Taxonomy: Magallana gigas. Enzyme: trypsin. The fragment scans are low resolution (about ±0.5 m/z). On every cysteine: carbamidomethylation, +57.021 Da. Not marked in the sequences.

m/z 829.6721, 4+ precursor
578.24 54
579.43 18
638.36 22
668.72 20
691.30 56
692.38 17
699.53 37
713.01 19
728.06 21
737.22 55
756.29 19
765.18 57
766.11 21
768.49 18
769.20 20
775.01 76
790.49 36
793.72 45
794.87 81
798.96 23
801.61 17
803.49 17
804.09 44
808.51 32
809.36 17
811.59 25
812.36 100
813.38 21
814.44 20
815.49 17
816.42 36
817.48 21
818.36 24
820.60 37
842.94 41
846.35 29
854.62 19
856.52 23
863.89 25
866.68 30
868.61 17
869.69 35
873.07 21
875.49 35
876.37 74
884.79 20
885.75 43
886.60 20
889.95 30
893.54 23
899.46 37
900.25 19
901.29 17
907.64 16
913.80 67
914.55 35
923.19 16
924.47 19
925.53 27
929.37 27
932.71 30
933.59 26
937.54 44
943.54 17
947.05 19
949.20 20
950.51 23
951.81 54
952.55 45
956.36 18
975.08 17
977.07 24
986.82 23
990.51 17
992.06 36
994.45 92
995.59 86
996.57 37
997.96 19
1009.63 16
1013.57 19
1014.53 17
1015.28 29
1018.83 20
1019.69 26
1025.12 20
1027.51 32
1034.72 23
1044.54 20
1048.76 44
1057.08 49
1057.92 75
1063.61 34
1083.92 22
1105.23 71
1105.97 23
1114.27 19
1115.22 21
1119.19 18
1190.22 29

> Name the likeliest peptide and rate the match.
VSPDKDGGLPQQLGNKTECALLGFVLDMGQK
Confidence: 0.99

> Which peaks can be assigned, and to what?
578.24: y5+ | 691.30: y6+ | 790.49: y7+ | 937.54: y8+ | 994.45: y9+ | 756.29: b8+ | 868.61: b17++ | 1048.76: b20++ | 1105.23: b21++ | 1190.22: b23++ | 579.43: y5+ 13C | 692.38: y6+ 13C

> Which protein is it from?
Calcium-transporting ATPase (CGI_10023684, K1QZU8), residues 506 to 536 (other genes whose proteins hold it: 1).